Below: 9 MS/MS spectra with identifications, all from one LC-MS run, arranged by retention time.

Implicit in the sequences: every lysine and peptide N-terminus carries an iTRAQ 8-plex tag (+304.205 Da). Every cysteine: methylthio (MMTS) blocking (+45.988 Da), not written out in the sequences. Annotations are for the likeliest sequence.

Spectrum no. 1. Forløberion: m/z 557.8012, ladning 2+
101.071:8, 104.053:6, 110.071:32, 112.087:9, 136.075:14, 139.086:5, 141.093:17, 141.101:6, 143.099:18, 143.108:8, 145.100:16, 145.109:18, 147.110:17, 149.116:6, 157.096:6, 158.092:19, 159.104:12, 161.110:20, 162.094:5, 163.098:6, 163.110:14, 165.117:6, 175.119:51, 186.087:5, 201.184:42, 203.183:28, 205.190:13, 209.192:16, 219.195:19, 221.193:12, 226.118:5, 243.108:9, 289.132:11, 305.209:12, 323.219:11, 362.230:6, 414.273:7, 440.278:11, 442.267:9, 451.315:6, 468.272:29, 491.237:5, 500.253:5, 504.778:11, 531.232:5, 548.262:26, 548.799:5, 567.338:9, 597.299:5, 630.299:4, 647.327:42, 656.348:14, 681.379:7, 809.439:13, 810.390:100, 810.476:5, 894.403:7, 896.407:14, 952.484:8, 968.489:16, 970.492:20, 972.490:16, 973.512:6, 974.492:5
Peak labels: 175.12 y1, 647.33 y6, 468.27 b1, 548.26 y5, 158.09 y1-NH3, 136.08 Y immonium, 809.44 b5, 305.21 whole tag, 289.13 y2-NH3, 440.28 a1, 112.09 R-NH3 immonium, 243.11 int(GGQ), 567.34 b2, 101.07 Q immonium, 681.38 b4, 104.05 M immonium, 491.24 y4, 531.23 y5-NH3, 548.80 parent-H2O(2+), 630.30 y6-NH3
Best candidate: YVGGQMR
P(correct): 99%
Close rivals: none close
Formula: C41[13C]7H79N14[15N]O13S
Intensity explained: 32%
Backbone bonds with an ion: 6 of 6

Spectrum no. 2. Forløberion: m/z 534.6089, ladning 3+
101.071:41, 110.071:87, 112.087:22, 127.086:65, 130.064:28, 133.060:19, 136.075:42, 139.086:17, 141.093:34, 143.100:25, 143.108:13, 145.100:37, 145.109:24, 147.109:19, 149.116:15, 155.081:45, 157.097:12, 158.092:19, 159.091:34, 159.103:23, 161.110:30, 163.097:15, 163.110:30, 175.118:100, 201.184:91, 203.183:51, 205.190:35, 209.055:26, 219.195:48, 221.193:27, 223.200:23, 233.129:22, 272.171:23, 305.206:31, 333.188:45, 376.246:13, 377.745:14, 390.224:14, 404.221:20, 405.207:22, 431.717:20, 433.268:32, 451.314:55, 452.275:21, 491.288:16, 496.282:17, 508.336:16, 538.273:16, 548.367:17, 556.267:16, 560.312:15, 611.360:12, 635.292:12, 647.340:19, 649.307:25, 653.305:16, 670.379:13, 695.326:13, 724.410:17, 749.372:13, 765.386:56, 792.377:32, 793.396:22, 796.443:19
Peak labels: 175.12 y1, 136.08 Y immonium, 101.07 Q immonium, 159.09 W immonium, 792.38 y6-NH3, 112.09 R-NH3 immonium, 405.21 y6(2+), 158.09 y1-NH3, 647.34 b3-H2O, 556.27 y9(2+), 491.29 b1, 560.31 b2-H2O, 695.33 y5-NH3
Best candidate: WSSQPYMSRR
P(correct): 90%
Close rivals: none close
Formula: C63[13C]7H108N21[15N]O19S
Intensity explained: 22%
Backbone bonds with an ion: 3 of 9

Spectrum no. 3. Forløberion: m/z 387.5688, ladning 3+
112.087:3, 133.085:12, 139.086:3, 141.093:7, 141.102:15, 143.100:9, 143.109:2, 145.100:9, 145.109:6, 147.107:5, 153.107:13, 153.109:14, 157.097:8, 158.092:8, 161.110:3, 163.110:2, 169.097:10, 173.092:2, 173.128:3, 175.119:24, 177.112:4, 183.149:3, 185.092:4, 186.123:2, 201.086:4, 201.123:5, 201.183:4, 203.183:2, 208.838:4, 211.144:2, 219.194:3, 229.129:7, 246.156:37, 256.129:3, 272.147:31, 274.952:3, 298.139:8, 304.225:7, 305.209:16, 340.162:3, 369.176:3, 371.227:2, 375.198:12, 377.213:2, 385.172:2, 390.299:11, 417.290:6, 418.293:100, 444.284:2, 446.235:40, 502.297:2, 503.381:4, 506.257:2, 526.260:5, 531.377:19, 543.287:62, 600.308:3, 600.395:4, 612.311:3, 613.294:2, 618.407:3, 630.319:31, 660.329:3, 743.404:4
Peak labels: 418.29 b1, 543.29 y5, 446.24 y4, 246.16 y2, 630.32 y6, 272.15 y5(2+), 175.12 y1, 531.38 b2, 141.10 int(PA-CO), 375.20 y3, 390.30 a1, 169.10 int(PA), 298.14 int(PAE), 157.10 int(SP-CO), 158.09 y1-NH3, 229.13 y2-NH3, 201.12 int(IS), 526.26 y5-NH3, 185.09 int(SP), 201.09 int(AE), 743.40 y7, 503.38 a2, 600.40 b3-H2O, 112.09 R-NH3 immonium, 256.13 int(SPA), 173.13 int(IS-CO), 369.18 int(PAEA), 618.41 b3, 612.31 y6-H2O, 173.09 int(AE-CO), 613.29 y6-NH3, 385.17 int(SPAE)
Best candidate: LISPAEAR
P(correct): 99%
Close rivals: none close
Formula: C44[13C]7H89N14[15N]O15
Intensity explained: 75%
Backbone bonds with an ion: 7 of 7

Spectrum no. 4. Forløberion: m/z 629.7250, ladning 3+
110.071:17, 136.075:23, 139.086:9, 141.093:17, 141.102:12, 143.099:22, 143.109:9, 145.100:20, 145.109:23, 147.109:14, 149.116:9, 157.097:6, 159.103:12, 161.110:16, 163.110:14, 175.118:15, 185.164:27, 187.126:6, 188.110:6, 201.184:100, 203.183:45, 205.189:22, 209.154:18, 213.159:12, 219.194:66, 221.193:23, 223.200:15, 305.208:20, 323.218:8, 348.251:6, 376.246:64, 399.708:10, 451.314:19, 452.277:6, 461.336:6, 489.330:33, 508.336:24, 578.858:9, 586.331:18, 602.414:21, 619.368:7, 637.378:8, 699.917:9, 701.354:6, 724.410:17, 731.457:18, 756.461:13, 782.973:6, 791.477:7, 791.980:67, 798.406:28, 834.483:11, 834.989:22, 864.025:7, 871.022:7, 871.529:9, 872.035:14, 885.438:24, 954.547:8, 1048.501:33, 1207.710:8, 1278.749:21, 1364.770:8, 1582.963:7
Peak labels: 376.25 b1, 489.33 b2, 508.34 y2, 602.41 b3, 305.21 whole tag, 451.31 y1, 731.46 b4, 724.41 y4, 756.46 y8(2+), 699.92 y7(2+), 578.86 y5(2+), 637.38 y3, 619.37 y3-H2O, 348.25 a1, 461.34 a2
Best candidate: ALLEKSEGK
P(correct): 99%
Close rivals: none close
Formula: C63[13C]21H147N20[15N]3O24
Intensity explained: 23%
Backbone bonds with an ion: 8 of 8

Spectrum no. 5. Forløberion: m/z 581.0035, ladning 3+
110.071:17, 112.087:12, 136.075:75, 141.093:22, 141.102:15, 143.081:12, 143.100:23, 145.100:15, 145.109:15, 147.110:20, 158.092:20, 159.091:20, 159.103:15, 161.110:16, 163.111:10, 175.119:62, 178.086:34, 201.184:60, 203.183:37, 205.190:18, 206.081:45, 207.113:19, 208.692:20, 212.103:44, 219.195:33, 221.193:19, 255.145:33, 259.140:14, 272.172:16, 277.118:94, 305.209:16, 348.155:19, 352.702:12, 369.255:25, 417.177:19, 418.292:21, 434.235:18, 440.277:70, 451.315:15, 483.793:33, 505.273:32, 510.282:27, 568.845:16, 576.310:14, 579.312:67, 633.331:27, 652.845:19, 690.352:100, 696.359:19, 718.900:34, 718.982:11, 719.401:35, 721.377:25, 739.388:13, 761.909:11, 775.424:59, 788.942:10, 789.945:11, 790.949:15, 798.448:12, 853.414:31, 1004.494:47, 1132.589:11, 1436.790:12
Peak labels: 175.12 y1, 775.42 y6, 1004.49 y9, 255.15 y2-NH3, 483.79 b4(2+), 369.26 b1(2+), 158.09 y1-NH3, 159.09 W immonium, 568.85 b6(2+), 272.17 y2, 305.21 whole tag, 112.09 R-NH3 immonium
Best candidate: KGGDLGWFPR
P(correct): 99%
Close rivals: none close
Formula: C67[13C]14H125N21[15N]2O19
Intensity explained: 20%
Backbone bonds with an ion: 5 of 9

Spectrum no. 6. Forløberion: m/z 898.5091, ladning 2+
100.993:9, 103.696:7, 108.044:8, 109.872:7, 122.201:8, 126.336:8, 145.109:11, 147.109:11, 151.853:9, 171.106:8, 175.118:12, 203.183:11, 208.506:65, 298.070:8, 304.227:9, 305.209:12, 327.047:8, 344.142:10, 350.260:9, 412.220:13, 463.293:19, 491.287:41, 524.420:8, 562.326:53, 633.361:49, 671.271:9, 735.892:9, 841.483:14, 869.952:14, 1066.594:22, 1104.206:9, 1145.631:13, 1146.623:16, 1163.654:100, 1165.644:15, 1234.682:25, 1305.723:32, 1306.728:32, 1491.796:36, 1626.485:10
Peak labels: 1163.65 y13, 562.33 b2, 633.36 b3, 491.29 b1, 1306.73 y15 13C, 1305.72 y15, 1234.68 y14, 1066.59 y12, 463.29 a1, 1146.62 y13-NH3, 841.48 y9, 1145.63 y13-H2O, 412.22 int(PSAGV), 175.12 y1, 305.21 whole tag
Best candidate: WAAPPGAPSAGVGVVR
P(correct): 90%
Close rivals: none close
Formula: C75[13C]7H130N23[15N]O21
Intensity explained: 59%
Backbone bonds with an ion: 6 of 15

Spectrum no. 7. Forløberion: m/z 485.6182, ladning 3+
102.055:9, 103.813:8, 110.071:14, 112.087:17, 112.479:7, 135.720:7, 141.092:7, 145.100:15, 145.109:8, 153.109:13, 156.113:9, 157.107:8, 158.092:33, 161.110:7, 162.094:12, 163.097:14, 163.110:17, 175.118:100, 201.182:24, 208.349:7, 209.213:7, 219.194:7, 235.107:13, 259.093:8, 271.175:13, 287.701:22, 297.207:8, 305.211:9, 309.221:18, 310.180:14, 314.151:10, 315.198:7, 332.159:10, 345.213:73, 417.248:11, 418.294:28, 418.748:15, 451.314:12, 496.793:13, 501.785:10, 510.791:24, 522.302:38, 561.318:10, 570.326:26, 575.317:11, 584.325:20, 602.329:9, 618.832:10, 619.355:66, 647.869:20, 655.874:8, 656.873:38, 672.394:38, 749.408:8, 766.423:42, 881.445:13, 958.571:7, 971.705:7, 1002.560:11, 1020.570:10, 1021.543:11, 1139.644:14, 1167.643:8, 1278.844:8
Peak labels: 175.12 y1, 345.21 b3(2+), 619.36 y5, 766.42 y6, 522.30 y4, 672.39 b3-NH3, 158.09 y1-NH3, 418.29 b1, 510.79 b6(2+), 287.70 b2(2+), 584.33 b7(2+), 112.09 R-NH3 immonium, 418.75 b4(2+), 1139.64 a7, 310.18 y5(2+), 881.45 y7, 271.18 y2-NH3, 235.11 int(SF), 575.32 b7-H2O(2+), 1002.56 b6-H2O, 332.16 int(FPS), 314.15 int(FPS-H2O), 501.79 b6-H2O(2+), 1020.57 b6, 305.21 whole tag, 602.33 y5-NH3, 157.11 y1-H2O, 1167.64 b7
Best candidate: LRDFPSFIR
P(correct): 99%
Close rivals: none close
Formula: C61[13C]7H107N18[15N]O16
Intensity explained: 62%
Backbone bonds with an ion: 8 of 8

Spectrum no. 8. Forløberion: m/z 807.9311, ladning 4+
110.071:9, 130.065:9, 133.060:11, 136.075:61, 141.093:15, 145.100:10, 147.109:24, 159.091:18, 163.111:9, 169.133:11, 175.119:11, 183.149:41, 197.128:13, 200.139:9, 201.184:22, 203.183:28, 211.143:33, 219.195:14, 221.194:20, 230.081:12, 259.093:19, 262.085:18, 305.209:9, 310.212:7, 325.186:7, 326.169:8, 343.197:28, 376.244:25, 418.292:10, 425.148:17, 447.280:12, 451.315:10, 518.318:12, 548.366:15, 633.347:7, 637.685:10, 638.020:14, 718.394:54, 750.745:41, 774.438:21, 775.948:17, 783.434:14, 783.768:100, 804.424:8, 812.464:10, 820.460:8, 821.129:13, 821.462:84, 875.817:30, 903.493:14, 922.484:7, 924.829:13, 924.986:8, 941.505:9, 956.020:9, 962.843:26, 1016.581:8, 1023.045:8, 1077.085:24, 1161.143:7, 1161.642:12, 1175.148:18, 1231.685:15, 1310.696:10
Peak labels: 783.77 b17(3+), 821.46 b18(3+), 136.08 Y immonium, 718.39 b15(3+), 183.15 int(PL-CO), 750.75 b16(3+), 211.14 int(PL), 875.82 b19(3+), 343.20 y3, 962.84 b21(3+), 376.24 b1, 1077.09 b15(2+), 1175.15 b17(2+), 262.09 int(M(+15.99)N), 425.15 int(YM(+15.99)N), 1231.69 b18(2+), 638.02 b13(3+) 13C, 197.13 int(PV), 924.83 b20(3+), 447.28 b2, 518.32 b3, 133.06 y1, 169.13 int(PV-CO), 637.69 b13(3+), 956.02 b13(2+), 305.21 whole tag, 820.46 b11(2+), 326.17 y3-NH3, 325.19 y3-H2O, 310.21 int(PVL), 922.48 b7
Best candidate: AAAAGFEKGIDRDLEPVLYM(+15.99)NPLN
P(correct): 99%
Close rivals: none close
Formula: C130[13C]14H230N36[15N]2O43S
Intensity explained: 64%
Backbone bonds with an ion: 14 of 23

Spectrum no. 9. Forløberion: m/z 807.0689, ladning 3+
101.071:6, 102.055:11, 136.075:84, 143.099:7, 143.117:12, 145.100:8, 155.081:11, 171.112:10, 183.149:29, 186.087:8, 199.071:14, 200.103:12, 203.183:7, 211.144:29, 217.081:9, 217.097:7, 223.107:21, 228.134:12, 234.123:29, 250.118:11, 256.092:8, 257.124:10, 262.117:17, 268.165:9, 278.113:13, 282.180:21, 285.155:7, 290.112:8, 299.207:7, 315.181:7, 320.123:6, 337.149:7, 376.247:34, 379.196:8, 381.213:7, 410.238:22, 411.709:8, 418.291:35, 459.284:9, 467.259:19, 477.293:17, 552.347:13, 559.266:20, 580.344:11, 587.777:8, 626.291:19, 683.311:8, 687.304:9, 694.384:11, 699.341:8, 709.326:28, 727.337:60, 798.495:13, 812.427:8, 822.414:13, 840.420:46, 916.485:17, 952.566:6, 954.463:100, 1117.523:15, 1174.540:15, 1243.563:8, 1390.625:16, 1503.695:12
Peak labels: 954.46 b6, 136.08 Y immonium, 727.34 b4, 840.42 b5, 376.25 b1, 211.14 int(LP), 234.12 int(NF-CO), 183.15 int(LP-CO), 709.33 b4-H2O, 410.24 int(PLAQ), 282.18 int(PLA), 223.11 y2, 626.29 b3, 467.26 int(PLAQG), 262.12 int(NF), 916.49 y9, 477.29 b2, 1390.63 b10, 1117.52 b7, 1174.54 b8, 199.07 int(SE-H2O), 278.11 int(NY), 822.41 b5-H2O, 228.13 int(IN), 200.10 int(AQ), 1503.70 b11, 143.12 int(GI-CO), 102.06 E immonium, 580.34 int(PLAQGI), 250.12 int(NY-CO), 257.12 int(AQG), 171.11 int(GI), 217.08 int(SE), 459.28 b2-H2O, 812.43 a5, 186.09 int(QG), 1243.56 b9-H2O, 699.34 a4, 285.16 int(GIN), 337.15 y3, 320.12 y3-NH3, 101.07 Q immonium
Best candidate: ATCTINYGSELPLAQGINFG
P(correct): 99%
Close rivals: none close
Formula: C99[13C]7H167N26[15N]O33S2
Intensity explained: 79%
Backbone bonds with an ion: 12 of 19

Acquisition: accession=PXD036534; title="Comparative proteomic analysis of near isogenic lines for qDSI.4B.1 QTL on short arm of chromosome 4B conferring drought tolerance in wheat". Taxonomy: Triticum aestivum. Proteins were subjected to digestion with trypsin. Instrument = Q Exactive HF.